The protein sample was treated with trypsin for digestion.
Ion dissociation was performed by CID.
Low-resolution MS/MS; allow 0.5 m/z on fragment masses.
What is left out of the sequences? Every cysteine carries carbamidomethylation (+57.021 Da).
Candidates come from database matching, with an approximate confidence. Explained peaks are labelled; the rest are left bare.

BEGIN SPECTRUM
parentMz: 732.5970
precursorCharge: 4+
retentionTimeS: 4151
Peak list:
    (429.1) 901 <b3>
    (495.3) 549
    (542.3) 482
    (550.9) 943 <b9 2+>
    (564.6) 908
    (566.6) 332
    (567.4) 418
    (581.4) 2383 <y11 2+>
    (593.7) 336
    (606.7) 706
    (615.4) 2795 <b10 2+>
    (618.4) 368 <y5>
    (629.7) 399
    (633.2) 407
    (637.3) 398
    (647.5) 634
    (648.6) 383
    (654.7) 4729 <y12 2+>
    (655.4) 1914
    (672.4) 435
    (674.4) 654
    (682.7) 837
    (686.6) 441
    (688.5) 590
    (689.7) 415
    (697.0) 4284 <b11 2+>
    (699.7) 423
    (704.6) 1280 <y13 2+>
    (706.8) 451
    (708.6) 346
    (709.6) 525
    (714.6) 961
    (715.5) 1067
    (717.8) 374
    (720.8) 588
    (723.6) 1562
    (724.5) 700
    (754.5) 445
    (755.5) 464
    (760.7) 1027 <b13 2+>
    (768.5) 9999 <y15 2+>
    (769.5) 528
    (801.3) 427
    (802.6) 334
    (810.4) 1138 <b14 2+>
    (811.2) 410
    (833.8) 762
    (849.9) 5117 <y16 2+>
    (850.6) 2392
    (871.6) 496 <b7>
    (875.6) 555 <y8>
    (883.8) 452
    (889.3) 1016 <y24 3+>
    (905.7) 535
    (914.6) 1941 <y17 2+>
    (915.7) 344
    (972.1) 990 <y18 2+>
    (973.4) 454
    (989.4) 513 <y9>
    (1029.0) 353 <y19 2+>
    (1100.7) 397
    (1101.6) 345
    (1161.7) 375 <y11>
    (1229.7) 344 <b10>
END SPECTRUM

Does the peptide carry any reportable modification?
Yes, list a heavy SILAC label on R3, a heavy SILAC label on K25 and a heavy SILAC label on K26.

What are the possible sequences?
VYR[+10.0083]PTDENDEYAGVFGDNGAENVNK[+8.0142]K[+8.0142]
Probability: 99%

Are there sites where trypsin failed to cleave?
There are none.

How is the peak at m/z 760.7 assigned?
That's b13 2+ at m/z 760.7, in other words the first 13 residues (VYRPTDENDEYAG), charge 2+.

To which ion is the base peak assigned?
m/z 768.5 is assigned as y15 2+, that is, the last 15 residues (AGVFGDNGAENVNKK), charge 2+.